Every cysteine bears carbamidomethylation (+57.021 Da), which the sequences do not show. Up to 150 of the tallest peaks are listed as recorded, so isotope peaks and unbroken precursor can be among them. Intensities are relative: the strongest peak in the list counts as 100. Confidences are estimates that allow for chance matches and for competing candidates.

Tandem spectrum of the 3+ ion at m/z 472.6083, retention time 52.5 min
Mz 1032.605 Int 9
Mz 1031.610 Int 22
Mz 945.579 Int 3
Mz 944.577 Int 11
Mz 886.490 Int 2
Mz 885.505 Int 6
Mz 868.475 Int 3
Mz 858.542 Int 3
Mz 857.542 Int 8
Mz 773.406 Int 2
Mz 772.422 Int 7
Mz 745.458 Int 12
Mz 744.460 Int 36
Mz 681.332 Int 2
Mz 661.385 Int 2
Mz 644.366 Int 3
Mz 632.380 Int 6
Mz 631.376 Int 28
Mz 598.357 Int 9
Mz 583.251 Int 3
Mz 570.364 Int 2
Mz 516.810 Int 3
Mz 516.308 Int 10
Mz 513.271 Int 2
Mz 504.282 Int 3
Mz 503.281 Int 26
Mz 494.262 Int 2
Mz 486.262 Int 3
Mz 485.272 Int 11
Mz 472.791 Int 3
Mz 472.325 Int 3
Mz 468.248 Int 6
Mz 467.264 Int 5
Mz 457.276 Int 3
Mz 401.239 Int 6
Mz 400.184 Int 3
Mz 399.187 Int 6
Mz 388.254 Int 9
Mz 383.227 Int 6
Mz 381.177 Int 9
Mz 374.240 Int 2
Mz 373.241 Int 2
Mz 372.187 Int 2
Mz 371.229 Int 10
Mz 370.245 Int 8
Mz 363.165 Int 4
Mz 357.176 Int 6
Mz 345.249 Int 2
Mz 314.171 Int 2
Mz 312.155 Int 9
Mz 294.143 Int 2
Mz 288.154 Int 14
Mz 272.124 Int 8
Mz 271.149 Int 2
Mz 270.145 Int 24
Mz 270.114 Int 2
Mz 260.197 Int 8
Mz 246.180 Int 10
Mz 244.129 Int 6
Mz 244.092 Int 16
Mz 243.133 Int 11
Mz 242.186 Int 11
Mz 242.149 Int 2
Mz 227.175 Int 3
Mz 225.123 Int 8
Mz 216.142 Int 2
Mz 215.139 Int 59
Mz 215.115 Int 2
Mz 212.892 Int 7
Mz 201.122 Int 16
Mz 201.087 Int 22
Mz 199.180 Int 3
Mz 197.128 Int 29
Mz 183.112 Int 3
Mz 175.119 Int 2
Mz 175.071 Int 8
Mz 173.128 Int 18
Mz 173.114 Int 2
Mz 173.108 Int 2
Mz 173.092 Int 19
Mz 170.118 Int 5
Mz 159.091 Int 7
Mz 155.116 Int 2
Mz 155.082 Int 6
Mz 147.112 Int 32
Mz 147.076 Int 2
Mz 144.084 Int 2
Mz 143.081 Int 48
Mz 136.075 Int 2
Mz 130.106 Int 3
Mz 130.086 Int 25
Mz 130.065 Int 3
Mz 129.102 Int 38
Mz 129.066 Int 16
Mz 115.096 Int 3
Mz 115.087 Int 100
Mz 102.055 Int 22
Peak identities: 147.112 = y1, 260.197 = y2, 388.254 = y3, 503.281 = y4, 631.376 = y5, 744.460 = y6, 857.542 = y7, 944.577 = y8, 1031.610 = y9, 516.308 = y9++, 143.081 = b2, 272.124 = b3, 457.276 = b9++, 129.102 = y1-H2O, 130.086 = y1-NH3, 242.186 = y2-H2O, 370.245 = y3-H2O, 371.229 = y3-NH3, 485.272 = y4-H2O, 115.087 = a2, 244.129 = a3, 147.076 = int(SS-CO), 173.092 = int(AE-CO), 173.128 = int(IS-CO), 175.071 = int(SS), 183.112 = int(IS-H2O), 199.180 = int(IL-CO), 201.087 = int(AE), 201.122 = int(IS), 215.139 = int(EI-CO), 225.123 = int(EI-H2O), 227.175 = int(IL), 242.149 = int(QI), 243.133 = int(EI), 244.092 = int(DQ), 270.145 = int(ISS-H2O), 288.154 = int(ISS), 314.171 = int(AEI), 357.176 = int(DQI), 372.187 = int(KDQ), 401.239 = int(ISSI), 102.055 = immonium E, 130.106 = y1-H2O M+1, 144.084 = b2 M+1, 216.142 = int(EI-CO) M+1, 271.149 = int(ISS-H2O) M+1, 504.282 = y4 M+1, 516.810 = y9++ M+1, 632.380 = y5 M+1, 745.458 = y6 M+1, 858.542 = y7 M+1, 945.579 = y8 M+1, 1032.605 = y9 M+1
Peptide call: AAEISSILKDQIK (confidence 99%)
Modifications: none; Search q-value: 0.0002; Precursor neutral mass: 1414.803 Da; Order not fixed by the main ion series: none

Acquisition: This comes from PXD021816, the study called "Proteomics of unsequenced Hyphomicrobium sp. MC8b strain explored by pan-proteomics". The sample analysed here came from Hyphomicrobium sp. MC8b. Sample details: strain: MC8b; material: cells; medium: mineral minimal medium; time: exponential phase; genome: PRJEB40967. Cleaved with trypsin. Instrument used: Q Exactive HF.